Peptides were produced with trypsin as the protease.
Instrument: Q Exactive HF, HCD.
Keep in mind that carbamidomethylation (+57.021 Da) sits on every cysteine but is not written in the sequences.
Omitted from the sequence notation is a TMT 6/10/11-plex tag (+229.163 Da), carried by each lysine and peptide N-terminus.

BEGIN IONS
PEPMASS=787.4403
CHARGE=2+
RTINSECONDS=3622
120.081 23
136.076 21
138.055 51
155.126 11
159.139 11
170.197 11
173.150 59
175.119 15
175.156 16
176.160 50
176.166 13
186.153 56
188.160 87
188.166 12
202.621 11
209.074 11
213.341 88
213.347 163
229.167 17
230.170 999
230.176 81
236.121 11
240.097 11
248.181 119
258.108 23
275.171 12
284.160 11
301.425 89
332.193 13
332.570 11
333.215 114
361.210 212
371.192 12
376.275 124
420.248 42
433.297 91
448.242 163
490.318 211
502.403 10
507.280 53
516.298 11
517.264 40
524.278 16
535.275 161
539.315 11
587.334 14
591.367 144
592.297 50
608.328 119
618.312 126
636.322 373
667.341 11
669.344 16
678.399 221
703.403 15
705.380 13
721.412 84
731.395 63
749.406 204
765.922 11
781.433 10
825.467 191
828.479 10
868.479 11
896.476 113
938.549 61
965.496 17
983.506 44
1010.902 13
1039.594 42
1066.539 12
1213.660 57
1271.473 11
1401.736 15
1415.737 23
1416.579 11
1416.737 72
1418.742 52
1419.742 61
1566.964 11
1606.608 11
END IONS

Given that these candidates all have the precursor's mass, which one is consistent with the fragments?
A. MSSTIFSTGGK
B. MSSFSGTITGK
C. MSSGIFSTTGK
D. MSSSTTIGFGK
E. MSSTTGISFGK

A - MSSTIFSTGGK.

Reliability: near certain, 99%
Interpreted peaks:
F immonium: 120.081
cleaved tag: 230.170
a(1): 333.215
b(1): 361.210
y(1): 376.275
a(2): 420.248
y(2): 433.297
b(2): 448.242
y(3): 490.318
a(3): 507.280
b(3)-H2O: 517.264
b(3): 535.275
y(4): 591.367
a(4): 608.328
b(4)-H2O: 618.312
b(4): 636.322
y(5): 678.399
a(5): 721.412
b(5)-H2O: 731.395
b(5): 749.406
y(6): 825.467
a(6): 868.479
b(6): 896.476
y(7): 938.549
b(7)-H2O: 965.496
b(7): 983.506
y(8): 1039.594
b(8)-H2O: 1066.539
y(10): 1213.660